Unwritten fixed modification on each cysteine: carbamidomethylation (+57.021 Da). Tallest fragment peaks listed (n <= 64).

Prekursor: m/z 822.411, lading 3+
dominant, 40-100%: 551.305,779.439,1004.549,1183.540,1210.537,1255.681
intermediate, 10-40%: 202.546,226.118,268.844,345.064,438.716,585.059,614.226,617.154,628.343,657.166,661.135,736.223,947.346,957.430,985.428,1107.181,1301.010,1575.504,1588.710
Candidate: GDRGETGPSGAPGAPGPPGAPGPVGPAGK (uncertain, 60%)
Observed mass: 2464.211 Da
Assigned peaks: 779.439 = y9 | 1004.549 = y12 | 551.305 = y13++ | 1255.681 = y15 | 628.343 = y15++ | 985.428 = b11 | 1210.537 = b14 | 957.430 = a11 | 226.118 = internal GAP

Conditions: Sample species: Sparus aurata. Liver proteins extracted in urea/thiourea/CHAPS, cleaned up, SP3 digestion with Trypsin/LysC; 500 ng peptides on nanoLC (50 cm C18 EASY-Spray) coupled to Q Exactive, positive-mode DDA top-10 HCD, label-free. Sample conditions: material: liver; trial: net handling; time: 45 days. Digestion was done with trypsin. The instrument was Q Exactive.